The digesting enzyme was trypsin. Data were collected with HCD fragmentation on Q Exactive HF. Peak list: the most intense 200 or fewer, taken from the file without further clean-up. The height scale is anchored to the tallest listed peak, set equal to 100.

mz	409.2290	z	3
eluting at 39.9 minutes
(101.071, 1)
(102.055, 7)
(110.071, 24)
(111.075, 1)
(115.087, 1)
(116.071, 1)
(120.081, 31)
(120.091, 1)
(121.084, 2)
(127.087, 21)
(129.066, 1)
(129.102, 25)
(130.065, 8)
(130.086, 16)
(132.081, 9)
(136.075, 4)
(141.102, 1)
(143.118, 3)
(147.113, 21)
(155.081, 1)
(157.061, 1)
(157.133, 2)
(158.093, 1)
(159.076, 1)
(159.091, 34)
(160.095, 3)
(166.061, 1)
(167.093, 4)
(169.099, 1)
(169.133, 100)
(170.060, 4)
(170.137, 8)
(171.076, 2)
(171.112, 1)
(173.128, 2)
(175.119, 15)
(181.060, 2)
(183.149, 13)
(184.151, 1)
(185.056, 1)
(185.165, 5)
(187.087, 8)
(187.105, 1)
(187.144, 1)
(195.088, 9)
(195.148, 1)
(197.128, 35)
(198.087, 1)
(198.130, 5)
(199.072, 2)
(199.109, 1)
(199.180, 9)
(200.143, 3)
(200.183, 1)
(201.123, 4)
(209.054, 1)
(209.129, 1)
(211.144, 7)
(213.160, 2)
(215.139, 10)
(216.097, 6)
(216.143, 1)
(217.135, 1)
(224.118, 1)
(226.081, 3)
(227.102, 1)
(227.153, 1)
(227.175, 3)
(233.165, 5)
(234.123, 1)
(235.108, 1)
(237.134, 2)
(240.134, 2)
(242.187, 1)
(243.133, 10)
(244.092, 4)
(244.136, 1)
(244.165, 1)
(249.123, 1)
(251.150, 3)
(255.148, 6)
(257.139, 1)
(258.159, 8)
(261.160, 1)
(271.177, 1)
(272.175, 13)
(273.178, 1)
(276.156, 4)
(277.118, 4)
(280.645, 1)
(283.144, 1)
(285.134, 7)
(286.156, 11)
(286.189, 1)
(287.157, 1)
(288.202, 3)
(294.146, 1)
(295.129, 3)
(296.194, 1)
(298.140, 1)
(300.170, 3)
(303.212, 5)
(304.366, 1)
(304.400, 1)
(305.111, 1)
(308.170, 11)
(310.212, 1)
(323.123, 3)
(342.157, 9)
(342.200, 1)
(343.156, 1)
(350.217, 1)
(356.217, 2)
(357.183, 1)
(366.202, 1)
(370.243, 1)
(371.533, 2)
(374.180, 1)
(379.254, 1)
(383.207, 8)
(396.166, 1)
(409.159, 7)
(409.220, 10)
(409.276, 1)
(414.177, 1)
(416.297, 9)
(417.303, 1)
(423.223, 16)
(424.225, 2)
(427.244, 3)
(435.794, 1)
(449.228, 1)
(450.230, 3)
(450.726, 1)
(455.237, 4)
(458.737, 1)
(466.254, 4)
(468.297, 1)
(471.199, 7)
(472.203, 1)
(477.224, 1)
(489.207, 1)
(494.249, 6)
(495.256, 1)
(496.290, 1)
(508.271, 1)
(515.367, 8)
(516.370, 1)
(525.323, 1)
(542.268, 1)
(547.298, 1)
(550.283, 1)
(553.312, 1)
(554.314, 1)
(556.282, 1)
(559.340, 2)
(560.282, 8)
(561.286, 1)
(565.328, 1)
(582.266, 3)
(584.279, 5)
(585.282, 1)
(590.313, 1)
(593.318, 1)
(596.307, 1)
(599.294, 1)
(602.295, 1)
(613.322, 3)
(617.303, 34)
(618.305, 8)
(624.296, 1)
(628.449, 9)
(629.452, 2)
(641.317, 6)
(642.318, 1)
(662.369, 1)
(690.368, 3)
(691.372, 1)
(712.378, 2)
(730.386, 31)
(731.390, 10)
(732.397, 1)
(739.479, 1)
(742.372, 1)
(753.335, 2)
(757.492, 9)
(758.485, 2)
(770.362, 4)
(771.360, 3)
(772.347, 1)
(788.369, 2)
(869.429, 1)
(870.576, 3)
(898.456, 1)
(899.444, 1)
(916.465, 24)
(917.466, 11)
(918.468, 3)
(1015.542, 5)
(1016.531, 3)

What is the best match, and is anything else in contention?
LPVWLGHFEK (high)

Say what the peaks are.
y1 (147.113); y2 (276.156); y3 (423.223); y4 (560.282); y4(2+) (280.645); y5 (617.303); y6 (730.386); y7 (916.465); y7(2+) (458.737); y8 (1015.542); y8(2+) (508.271); y9(3+) (371.533); b2 (211.144); b3 (310.212); b4 (496.290); y1-H2O (129.102); y1-NH3 (130.086); y4-H2O (542.268); y5-H2O (599.294); y6-H2O (712.378); y6-NH3(2+) (357.183); y7-H2O (898.456); y7-NH3 (899.444); a2 (183.149); a4 (468.297); internal LGH (308.170); internal GHF (342.157); internal PVW (383.207); internal HFE-H2O (396.166); internal HFE (414.177); internal LGHF (455.237); internal GHFE (471.199); internal WLGH (494.249); internal PVWLG (553.312); internal PVWLGH (690.368); imm(E) (102.055); imm(H) (110.071); imm(F) (120.081); imm(W) (159.091); imm(H) M+1 (111.075); imm(F) M+1 (121.084); imm(W) M+1 (160.095); a2 M+1 (184.151); y3 M+1 (424.225); internal GHFE M+1 (472.203); internal WLGH M+1 (495.256); y4 M+1 (561.286); y5 M+1 (618.305); internal PVWLGH M+1 (691.372); y6 M+1 (731.390); y6 M+2 (732.397); y7 M+1 (917.466); y7 M+2 (918.468)